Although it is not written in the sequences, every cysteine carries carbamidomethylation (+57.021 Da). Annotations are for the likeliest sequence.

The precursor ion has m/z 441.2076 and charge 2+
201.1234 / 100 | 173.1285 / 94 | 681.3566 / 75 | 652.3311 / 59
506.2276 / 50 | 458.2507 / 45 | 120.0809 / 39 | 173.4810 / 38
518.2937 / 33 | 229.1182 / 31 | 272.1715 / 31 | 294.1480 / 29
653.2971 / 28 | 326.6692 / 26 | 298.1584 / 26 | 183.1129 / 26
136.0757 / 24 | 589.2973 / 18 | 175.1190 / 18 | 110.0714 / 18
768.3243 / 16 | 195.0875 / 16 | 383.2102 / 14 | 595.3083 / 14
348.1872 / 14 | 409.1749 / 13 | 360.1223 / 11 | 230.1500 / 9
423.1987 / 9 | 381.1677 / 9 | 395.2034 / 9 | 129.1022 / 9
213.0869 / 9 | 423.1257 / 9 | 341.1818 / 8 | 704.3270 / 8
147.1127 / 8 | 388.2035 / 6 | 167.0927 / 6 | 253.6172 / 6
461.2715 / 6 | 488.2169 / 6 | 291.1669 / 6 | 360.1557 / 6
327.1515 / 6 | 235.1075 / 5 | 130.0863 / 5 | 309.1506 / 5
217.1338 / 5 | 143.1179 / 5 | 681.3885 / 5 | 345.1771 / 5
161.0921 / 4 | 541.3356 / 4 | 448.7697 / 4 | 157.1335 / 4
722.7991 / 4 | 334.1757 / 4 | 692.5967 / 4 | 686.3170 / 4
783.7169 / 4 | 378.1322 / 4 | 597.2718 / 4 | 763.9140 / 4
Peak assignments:
120.0809 → Imm-F
129.1022 → y1-H2O
130.0863 → y1-NH3
147.1127 → y1
201.1234 → a2
229.1182 → b2
230.1500 → y2-CH4SO
253.6172 → y4(2+)
294.1480 → y2
327.1515 → y5(2+)
345.1771 → y3-CH4SO
360.1223 → int PDM(+15.99)
360.1557 → int DFP
409.1749 → y3
488.2169 → y4-H2O
506.2276 → y4
589.2973 → y5-CH4SO
653.2971 → y5
704.3270 → y6-CH4SO
768.3243 → y6
Proposed peptides:
- LDFPDM(+15.99)K (confidence 0.99)
Molecular formula: C39H60N8O13S
Precursor mass error: +0.7 ppm
Explained intensity: 36%
Backbone bonds with an ion: 6 of 6
Protein match: Lactoylglutathione lyase (CHLRE_04g216100v5, A0A2K3DTQ5)
Protein's organism: Chlamydomonas reinhardtii
Measured neutral mass: 880.401 Da
Stretches of unproven order: none
Further peaks fit a co-eluting peptide: DLGHWPR [z=2] - y1 175.1190, y2 272.1715, b4 423.1987, y3 458.2507, y4 595.3083, y5 652.3311

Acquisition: Biological source: Chlamydomonas reinhardtii. The sample: material: soluble secretome of mating gametes; extract: SDS-PAGE gel slice, tryptic digest. Proteins were proteolysed with trypsin. Fragmentation was carried out by HCD, with Orbitrap Fusion as the instrument.